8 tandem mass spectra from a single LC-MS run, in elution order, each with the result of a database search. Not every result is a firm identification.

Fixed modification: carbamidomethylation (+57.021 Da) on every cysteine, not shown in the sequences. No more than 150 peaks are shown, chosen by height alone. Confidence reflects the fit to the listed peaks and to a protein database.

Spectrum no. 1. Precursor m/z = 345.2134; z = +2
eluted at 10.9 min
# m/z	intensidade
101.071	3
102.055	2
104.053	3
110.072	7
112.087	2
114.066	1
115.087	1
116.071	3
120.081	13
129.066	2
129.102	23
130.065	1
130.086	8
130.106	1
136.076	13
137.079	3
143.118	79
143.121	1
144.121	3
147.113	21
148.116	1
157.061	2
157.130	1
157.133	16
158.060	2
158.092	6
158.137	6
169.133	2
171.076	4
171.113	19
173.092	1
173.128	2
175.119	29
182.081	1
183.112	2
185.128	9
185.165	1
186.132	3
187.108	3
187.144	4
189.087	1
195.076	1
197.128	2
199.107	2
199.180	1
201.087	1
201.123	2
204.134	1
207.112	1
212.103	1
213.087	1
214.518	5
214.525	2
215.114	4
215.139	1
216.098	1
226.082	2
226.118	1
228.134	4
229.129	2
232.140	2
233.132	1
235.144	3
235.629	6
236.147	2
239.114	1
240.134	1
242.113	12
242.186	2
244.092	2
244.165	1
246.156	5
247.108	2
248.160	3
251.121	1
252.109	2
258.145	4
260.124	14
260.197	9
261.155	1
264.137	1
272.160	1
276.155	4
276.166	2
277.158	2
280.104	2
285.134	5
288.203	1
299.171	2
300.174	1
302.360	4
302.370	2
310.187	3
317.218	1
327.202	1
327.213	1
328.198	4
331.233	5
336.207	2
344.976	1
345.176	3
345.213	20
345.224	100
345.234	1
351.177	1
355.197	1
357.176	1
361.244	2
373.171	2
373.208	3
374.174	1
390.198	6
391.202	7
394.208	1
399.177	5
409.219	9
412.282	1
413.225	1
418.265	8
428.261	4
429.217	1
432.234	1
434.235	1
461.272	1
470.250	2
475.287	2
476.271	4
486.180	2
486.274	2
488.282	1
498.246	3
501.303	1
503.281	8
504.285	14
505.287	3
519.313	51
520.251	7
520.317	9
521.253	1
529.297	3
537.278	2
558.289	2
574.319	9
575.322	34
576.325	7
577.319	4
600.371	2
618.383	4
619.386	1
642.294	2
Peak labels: y1+ +K = 147.113, y2+ +L = 260.197, y3+ +A = 331.233, y4+ +S = 418.265, y5+ +T = 519.313, y6+ +V = 618.383, b2+ +AV = 171.113, b3+ +T = 272.160, y1-H2O+ = 129.102, y1-NH3+ = 130.086, y2-H2O+ = 242.186, y4-NH3++ = 201.123, y5-H2O+ = 501.303, y6-H2O+ = 600.371, a2+ = 143.118, a3+ = 244.165, p-H2O++ = 336.207, p++ = 345.213, internal TSA-H2O = 242.113, internal TSA = 260.124, internal TSAL = 373.208, y1-H2O+ isotope = 130.106, a2+ isotope = 144.121, y1+ isotope = 148.116, y5+ isotope = 520.317, y6+ isotope = 619.386
Call: AVTSALK
Conf.: 95%

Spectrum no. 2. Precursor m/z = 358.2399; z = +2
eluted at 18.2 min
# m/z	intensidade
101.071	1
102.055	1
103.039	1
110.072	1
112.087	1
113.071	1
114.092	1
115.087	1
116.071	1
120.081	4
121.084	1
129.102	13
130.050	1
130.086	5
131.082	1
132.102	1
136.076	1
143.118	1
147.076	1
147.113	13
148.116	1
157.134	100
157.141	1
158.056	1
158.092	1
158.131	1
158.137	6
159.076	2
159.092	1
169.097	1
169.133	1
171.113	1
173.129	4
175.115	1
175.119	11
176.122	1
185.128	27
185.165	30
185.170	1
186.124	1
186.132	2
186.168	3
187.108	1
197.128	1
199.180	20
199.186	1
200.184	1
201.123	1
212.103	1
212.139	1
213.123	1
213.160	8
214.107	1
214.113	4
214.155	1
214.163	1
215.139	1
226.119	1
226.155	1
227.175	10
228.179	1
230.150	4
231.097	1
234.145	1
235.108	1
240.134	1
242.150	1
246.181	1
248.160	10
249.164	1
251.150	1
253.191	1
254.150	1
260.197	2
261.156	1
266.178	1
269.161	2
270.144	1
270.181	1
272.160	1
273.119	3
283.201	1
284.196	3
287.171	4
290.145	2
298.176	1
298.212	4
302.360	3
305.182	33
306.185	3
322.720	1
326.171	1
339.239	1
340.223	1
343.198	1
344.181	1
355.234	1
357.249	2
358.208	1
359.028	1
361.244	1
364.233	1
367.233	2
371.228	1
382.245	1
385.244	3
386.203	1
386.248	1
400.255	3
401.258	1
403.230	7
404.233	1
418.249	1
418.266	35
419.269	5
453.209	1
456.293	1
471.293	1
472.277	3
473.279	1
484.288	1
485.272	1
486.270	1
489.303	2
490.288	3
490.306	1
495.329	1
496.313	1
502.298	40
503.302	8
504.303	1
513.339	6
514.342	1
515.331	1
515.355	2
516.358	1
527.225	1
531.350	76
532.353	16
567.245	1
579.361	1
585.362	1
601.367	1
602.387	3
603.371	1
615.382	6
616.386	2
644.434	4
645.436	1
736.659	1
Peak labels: y1+ +K = 147.113, y2+ +T = 248.160, y3+ +G = 305.182, y4+ +L = 418.266, y5+ +I = 531.350, y5++ = 266.178, y6+ +I = 644.434, y6++ = 322.720, b2+ +AI = 185.128, b3+ +I = 298.212, y1-H2O+ = 129.102, y1-NH3+ = 130.086, y2-H2O+ = 230.150, y3-H2O+ = 287.171, y4-H2O+ = 400.255, y4-NH3++ = 201.123, y5-H2O+ = 513.339, a2+ = 157.134, internal GT-CO = 131.082, internal LG-CO = 143.118, internal GT = 159.076, internal LG = 171.113, internal II-CO = 199.180, internal II = 227.175, internal LGT-H2O = 254.150, internal LGT = 272.160, internal ILG = 284.196, internal ILGT = 385.244, y1+ isotope = 148.116, internal II-CO isotope = 200.184, internal II isotope = 228.179, y2+ isotope = 249.164, y3+ isotope = 306.185, internal ILGT isotope = 386.248, y4-H2O+ isotope = 401.258, y4+ isotope = 419.269, y5-H2O+ isotope = 514.342, y5+ isotope = 532.353, y6+ isotope = 645.436
Call: AIILGTK
Conf.: 90%

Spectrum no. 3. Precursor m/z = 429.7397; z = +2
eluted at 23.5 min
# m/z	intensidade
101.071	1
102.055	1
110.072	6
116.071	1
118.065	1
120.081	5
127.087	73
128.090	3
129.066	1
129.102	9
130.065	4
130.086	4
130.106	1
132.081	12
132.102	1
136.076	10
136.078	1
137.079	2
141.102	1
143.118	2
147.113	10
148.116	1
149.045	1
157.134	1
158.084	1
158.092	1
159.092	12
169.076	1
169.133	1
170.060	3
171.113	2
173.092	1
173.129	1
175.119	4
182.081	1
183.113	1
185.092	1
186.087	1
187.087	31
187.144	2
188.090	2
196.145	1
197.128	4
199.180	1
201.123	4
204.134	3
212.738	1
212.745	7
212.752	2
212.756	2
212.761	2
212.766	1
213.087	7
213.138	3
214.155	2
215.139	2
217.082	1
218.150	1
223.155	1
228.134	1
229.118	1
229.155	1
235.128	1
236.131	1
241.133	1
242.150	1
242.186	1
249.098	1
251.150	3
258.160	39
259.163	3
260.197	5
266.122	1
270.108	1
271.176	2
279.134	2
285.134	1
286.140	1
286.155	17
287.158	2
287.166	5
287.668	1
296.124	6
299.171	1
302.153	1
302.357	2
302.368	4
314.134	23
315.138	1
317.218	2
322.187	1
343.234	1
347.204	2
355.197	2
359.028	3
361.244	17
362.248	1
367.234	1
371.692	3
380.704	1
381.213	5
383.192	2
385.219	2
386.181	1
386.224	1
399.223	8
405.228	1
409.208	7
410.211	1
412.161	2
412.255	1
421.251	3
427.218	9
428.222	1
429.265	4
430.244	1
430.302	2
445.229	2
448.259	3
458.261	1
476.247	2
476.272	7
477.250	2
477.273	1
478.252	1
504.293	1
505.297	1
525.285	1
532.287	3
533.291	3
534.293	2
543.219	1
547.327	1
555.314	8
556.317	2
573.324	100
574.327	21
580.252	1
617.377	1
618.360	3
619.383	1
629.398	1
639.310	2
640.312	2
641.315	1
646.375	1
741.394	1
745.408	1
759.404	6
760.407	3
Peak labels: y1+ +K = 147.113, y2+ +L = 260.197, y3+ +T = 361.244, y4+ +D = 476.272, y5+ +P = 573.324, y5++ = 287.166, y6+ +W = 759.404, b2+ +VW = 286.155, y1-H2O+ = 129.102, y1-NH3+ = 130.086, y2-H2O+ = 242.186, y3-H2O+ = 343.234, y4-H2O+ = 458.261, y5-H2O+ = 555.314, y6-H2O+ = 741.394, y6-NH3++ = 371.692, a2+ = 258.160, internal PD-CO = 185.092, internal TL-CO = 187.144, internal TL-H2O = 197.128, internal PD = 213.087, internal TL = 215.139, internal DT = 217.082, internal PDT-H2O = 296.124, internal PDT = 314.134, internal PDTL = 427.218, imm W = 159.092, y1-H2O+ isotope = 130.106, y1+ isotope = 148.116, a2+ isotope = 259.163, b2+ isotope = 287.158, y5++ isotope = 287.668, internal PDT isotope = 315.138, y3+ isotope = 362.248, internal PDTL isotope = 428.222, y4+ isotope = 477.273, y5-H2O+ isotope = 556.317, y5+ isotope = 574.327, y6+ isotope = 760.407
Call: VWPDTLK
Conf.: 98%
Likely co-fragmented peptide: RVEFIYEATR, charge 3, m/z 428.56; its peaks: y1+ = 175.119, y3+ = 347.204, b3+ = 385.219, y4+ = 476.247, b4+ = 532.287, y5+ = 639.310

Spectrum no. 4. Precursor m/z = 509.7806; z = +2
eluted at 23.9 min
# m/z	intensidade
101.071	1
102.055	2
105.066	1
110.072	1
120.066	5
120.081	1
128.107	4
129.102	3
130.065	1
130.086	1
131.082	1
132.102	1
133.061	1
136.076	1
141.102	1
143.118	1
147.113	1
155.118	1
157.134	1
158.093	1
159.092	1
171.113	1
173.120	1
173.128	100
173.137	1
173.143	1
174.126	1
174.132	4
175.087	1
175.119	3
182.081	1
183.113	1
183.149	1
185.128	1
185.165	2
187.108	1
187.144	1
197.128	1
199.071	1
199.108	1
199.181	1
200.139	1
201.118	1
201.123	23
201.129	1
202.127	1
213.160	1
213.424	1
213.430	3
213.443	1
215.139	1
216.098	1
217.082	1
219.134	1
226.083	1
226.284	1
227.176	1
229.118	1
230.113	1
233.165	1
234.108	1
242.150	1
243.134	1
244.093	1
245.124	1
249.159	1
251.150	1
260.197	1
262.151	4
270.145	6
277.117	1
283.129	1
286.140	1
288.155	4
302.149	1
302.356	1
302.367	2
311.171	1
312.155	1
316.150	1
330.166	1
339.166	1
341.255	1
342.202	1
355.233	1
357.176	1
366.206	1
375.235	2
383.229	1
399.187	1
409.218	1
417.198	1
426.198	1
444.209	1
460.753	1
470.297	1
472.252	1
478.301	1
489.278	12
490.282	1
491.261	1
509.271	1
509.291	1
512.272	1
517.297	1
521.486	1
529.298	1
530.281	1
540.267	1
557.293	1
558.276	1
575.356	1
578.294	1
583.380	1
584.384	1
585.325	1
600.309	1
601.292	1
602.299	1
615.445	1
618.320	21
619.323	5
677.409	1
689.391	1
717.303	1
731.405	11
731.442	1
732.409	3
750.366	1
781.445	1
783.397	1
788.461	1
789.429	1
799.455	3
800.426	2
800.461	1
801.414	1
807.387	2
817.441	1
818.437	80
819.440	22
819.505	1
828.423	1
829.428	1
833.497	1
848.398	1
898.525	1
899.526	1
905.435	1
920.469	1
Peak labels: y1+ +R = 175.119, y2+ +S = 262.151, y3+ +I = 375.235, y4+ +N = 489.278, y5+ +E = 618.320, y6+ +L = 731.405, y6++ = 366.206, y7+ +S = 818.437, b2+ +SI = 201.123, b3+ +S = 288.155, b5+ +LE = 530.281, y1-NH3+ = 158.093, y2-NH3+ = 245.124, y4-NH3+ = 472.252, y5-H2O+ = 600.309, y5-NH3+ = 601.292, y7-H2O+ = 800.426, y7-NH3+ = 801.414, b2-H2O+ = 183.113, b3-H2O+ = 270.145, b4-H2O+ = 383.229, b5-H2O+ = 512.272, a2+ = 173.128, internal LE-CO = 215.139, internal EN-CO = 216.098, internal EN-H2O = 226.083, internal LE = 243.134, internal EN = 244.093, internal SLE-H2O = 312.155, internal SLE = 330.166, internal LEN-H2O = 339.166, internal LEN = 357.176, internal SLEN = 444.209, imm E = 102.055, b2+ isotope = 202.127, y4+ isotope = 490.282, y5-NH3+ isotope = 602.299, y5+ isotope = 619.323, y6+ isotope = 732.409, y7+ isotope = 819.440
Call: SISLENISR
Conf.: 99%

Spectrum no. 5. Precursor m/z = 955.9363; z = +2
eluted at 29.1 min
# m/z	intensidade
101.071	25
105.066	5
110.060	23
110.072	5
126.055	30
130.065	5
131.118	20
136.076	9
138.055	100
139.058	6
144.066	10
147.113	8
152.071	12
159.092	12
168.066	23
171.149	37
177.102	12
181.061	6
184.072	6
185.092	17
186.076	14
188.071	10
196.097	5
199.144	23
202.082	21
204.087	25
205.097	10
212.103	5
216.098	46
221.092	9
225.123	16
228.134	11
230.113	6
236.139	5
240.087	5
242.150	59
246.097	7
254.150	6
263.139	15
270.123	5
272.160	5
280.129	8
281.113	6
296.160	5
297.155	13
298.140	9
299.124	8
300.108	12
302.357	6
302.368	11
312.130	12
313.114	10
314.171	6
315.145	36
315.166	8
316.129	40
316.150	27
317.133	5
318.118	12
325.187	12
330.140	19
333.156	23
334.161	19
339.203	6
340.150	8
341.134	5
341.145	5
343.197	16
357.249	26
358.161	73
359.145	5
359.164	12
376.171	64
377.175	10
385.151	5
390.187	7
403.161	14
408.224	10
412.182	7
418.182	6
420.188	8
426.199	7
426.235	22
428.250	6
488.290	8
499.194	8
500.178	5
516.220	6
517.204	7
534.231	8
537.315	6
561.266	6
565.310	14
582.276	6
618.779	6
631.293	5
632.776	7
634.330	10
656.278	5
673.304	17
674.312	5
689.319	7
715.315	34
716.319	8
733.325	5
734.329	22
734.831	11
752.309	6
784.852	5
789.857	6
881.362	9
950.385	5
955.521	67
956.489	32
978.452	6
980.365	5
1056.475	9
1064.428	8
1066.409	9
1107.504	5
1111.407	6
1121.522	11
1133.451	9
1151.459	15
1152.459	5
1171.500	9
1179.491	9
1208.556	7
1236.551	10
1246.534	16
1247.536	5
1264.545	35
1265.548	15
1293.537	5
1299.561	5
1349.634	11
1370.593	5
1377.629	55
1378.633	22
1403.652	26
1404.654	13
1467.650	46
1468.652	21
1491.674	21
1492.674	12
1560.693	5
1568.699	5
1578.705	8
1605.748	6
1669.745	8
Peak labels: none made
Call: not identified

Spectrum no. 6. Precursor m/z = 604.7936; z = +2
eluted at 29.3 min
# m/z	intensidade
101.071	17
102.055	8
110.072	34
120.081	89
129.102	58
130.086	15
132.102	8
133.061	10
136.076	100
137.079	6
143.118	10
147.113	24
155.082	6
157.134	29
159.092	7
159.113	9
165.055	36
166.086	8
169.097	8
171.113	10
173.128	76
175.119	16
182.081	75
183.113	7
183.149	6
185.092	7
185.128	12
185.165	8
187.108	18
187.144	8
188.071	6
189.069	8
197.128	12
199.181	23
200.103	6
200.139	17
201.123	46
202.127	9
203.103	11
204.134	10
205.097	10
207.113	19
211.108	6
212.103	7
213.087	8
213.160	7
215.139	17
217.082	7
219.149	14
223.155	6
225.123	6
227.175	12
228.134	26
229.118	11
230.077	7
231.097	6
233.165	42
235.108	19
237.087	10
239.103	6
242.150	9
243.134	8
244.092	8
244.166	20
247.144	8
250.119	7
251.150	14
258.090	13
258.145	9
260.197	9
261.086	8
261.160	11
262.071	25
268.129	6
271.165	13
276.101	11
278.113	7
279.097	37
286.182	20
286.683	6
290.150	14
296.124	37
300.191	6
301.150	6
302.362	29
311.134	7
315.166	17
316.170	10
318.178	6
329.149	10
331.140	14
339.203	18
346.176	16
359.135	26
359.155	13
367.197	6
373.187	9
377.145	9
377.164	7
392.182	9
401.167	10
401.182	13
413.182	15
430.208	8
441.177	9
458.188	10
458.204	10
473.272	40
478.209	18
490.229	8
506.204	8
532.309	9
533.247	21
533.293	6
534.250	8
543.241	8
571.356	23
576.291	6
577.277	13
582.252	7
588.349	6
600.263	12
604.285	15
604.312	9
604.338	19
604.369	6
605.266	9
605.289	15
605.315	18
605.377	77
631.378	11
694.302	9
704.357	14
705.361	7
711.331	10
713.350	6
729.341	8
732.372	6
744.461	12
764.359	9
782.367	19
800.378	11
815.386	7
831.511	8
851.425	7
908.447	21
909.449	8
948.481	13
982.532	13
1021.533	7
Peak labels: none made
Call: none found

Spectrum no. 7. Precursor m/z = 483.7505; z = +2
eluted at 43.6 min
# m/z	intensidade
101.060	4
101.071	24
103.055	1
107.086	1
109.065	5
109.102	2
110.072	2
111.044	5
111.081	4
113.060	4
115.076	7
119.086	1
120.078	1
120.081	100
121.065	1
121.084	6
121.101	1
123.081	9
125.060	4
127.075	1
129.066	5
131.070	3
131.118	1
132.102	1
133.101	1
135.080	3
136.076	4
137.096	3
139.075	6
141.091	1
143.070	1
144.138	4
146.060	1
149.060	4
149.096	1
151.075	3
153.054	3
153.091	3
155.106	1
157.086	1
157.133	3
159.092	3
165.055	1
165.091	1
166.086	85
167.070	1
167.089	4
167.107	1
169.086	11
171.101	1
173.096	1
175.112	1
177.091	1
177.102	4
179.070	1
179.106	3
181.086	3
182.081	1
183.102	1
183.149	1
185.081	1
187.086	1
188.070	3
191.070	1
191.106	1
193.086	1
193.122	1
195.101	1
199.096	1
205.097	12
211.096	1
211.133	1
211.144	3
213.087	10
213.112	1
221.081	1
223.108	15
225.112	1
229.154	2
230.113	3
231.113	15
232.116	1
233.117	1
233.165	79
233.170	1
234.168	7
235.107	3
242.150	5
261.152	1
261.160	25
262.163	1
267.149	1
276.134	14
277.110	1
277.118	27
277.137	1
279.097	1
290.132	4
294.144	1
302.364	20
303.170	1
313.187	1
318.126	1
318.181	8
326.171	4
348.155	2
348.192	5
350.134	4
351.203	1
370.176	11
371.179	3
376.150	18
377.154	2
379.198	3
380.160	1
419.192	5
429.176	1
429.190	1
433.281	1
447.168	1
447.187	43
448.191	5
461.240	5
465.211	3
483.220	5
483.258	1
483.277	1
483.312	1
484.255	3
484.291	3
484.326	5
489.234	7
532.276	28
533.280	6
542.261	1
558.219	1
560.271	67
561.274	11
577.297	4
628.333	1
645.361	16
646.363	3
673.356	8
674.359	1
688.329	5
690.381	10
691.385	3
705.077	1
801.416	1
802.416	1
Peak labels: none made
Call: unknown

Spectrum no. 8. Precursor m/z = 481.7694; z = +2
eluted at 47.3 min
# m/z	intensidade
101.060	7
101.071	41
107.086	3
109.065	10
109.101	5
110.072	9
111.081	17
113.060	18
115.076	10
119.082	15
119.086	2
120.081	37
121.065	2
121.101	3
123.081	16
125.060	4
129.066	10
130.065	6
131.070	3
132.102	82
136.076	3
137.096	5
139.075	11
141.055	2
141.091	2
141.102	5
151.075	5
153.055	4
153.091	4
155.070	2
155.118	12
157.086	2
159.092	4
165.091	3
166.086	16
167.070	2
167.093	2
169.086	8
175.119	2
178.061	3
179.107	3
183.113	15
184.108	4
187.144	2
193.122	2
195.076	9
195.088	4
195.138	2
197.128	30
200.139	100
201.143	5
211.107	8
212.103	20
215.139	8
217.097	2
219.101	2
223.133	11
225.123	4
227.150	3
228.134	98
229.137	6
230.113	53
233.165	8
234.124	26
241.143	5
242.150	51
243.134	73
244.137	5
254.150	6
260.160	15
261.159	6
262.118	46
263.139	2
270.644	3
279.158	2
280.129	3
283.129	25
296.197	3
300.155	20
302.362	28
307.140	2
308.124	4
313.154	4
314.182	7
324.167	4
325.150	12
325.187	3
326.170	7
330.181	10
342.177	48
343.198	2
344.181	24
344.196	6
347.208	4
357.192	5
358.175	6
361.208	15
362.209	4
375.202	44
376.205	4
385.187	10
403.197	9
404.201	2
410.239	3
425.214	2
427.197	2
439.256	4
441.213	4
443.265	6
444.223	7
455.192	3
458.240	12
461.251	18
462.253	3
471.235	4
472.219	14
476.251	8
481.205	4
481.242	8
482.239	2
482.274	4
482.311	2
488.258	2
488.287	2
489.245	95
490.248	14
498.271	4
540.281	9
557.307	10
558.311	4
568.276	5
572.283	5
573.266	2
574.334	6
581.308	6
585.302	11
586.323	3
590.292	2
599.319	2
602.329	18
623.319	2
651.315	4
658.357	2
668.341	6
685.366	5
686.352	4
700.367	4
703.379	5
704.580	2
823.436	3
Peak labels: none made
Call: no reliable match

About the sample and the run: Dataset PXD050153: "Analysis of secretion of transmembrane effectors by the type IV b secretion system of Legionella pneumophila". Taxonomy: Legionella pneumophila. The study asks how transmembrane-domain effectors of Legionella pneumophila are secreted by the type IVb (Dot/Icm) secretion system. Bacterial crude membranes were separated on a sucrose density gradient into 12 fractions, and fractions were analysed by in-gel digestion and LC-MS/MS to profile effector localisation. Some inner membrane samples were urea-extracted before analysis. Proteins were subjected to digestion with trypsin. The measurements used Q Exactive as the mass spectrometer and HCD for fragmentation.